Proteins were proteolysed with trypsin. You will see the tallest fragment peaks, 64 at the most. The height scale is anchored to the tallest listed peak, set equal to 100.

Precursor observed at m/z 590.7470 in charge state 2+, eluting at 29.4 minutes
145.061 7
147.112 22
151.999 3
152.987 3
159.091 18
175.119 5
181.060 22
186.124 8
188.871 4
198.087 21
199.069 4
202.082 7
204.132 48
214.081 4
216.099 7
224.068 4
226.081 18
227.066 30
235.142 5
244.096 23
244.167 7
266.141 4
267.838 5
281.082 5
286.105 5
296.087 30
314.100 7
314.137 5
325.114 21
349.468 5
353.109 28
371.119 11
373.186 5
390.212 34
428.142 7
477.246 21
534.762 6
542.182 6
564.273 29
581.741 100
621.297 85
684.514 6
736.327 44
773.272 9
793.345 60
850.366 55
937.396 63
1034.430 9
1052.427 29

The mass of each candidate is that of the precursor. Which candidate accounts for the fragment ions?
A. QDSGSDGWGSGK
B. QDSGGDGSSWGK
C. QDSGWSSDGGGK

B; QDSGGDGSSWGK. b and y ions that find a matching peak: 7 for A, 12 for B and 7 for C.

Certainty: almost certain, 99%
Interpreted peaks: prec-H2O^2+ 581.741; y6 621.297; y10 937.396; y8 793.345; y9 850.366; y2 204.132; y7 736.327; y3 390.212; b2-NH3 227.066; y5 564.273; y11 1052.427; b2 244.096; y1 147.112; y4 477.246; b2-H2O 226.081; W immonium 159.091; b4-NH3 371.119; b9-H2O 773.272; y2-H2O 186.124; SGG internal 202.082; b5-NH3 428.142; b3-NH3 314.100; a2 216.099; SG internal 145.061; b6-H2O 542.182; y3-NH3 373.186